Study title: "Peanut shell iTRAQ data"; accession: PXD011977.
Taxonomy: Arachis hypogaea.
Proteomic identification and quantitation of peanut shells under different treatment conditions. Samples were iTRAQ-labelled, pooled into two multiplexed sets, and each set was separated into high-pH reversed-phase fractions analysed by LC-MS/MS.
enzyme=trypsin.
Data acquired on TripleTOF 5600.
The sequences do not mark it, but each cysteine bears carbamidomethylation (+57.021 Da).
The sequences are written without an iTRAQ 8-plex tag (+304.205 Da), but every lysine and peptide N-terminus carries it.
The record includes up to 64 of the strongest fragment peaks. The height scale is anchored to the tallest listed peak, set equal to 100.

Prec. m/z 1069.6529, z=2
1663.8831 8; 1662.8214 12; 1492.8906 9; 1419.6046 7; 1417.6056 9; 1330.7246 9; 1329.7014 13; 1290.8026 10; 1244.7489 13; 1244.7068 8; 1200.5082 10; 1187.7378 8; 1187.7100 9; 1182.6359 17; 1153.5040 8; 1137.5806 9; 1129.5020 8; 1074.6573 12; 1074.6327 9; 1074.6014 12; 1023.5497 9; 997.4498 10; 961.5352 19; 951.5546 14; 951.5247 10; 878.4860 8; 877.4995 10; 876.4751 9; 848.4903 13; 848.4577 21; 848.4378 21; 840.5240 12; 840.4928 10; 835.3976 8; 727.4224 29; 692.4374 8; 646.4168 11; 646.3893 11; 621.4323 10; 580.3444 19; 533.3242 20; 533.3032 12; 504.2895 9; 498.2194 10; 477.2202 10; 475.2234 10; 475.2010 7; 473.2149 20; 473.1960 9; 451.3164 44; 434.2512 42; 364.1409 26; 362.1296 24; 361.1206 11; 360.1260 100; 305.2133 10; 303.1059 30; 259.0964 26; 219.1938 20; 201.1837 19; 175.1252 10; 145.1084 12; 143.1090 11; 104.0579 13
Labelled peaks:
| m/z | ion |
|---|---|
| 305.21 | tag ion |
| 434.25 | b1 |
| 451.32 | y1 |
| 533.32 | b2 |
| 621.43 | y3 |
| 646.42 | b3 |
| 848.46 | b5 |
| 877.50 | y6-NH3 |
| 951.55 | y7 |
| 961.54 | b6 |
| 1074.63 | b7 |
| 1187.71 | b8 |
| 1244.75 | b9 |
| 1290.80 | y10 |
| 1492.89 | y12 |
Peptide candidates:
#1 EVLSDILLGMAAGLK - high, 99%
Mods: only the fixed ones
Formula: C82[13C]14H168N22[15N]2O27S
Precursor error: +12.6 ppm
Intensity explained: 26%
Cleavages seen: 10 of 14
Neutral mass: 2137.291 Da